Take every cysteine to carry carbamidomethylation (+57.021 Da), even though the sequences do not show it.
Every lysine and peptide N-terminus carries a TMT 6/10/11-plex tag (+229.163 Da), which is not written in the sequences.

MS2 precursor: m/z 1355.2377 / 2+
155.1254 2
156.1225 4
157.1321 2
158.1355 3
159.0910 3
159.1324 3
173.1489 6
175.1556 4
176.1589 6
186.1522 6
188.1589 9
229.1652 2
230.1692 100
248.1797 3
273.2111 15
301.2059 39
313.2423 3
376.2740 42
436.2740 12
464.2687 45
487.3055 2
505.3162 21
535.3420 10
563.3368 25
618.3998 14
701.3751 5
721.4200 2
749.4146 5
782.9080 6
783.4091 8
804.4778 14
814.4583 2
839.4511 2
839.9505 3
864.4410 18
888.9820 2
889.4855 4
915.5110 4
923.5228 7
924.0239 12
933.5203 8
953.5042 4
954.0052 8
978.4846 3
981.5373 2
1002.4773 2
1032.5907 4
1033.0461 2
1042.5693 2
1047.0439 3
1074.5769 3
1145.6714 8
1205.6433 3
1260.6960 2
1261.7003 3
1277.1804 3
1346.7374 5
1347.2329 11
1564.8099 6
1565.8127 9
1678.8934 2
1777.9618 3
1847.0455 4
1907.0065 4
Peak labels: y1 +K 376.27, y2 +E 505.32, y3 +L 618.40, y4 +W 804.48, y5 +E 933.52, y6 +V 1032.59, y7 +L 1145.67, y8 +D 1260.70, y11++ +NNK 923.52, b1 +A 301.21, b2 +Y 464.27, b3 +V 563.34, b4 +W 749.41, b5 +D 864.44, b6 +N 978.48, b9 +NKD 1564.81, b9++ 782.91, b10++ +L 839.45, b11++ +V 888.98, b12++ +E 953.50, y2-H2O 487.31, y5-H2O 915.51, a1 273.21, a2 436.27, a3 535.34, a4 721.42, p-NH3++ 1346.74, internal-DNNK 701.38, W immonium 159.09, tag ion 230.17, b9++ isotope 783.41, b10++ isotope 839.95, b11++ isotope 889.49, y11++ isotope 924.02, b12++ isotope 954.01, y8 isotope 1261.70, p-NH3++ isotope 1347.23, b9 isotope 1565.81
Possible identities:
- AYVWDNNKDLVEWLEK - near certain, 99%
PTMs: only the fixed ones
Chemical formula: C118[13C]12H196N25[15N]3O34
Bond coverage: 14 of 15
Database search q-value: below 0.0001
Protein match: Acetyl-CoA carboxylase 1 (Acaca, Q5SWU9)
Measured neutral mass: 2708.461 Da
Order not fixed by the main ion series: N7-K8

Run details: The sample was sourced from Mus musculus. Recorded for this sample: material: CD4+ T cell blasts; extract: streptavidin affinity purification; mixed: p110δ-AviTag vs control pull-down, unstimulated vs TCR-stimulated. Enzyme: trypsin. Spectra were acquired by HCD fragmentation; the instrument was Q Exactive Plus.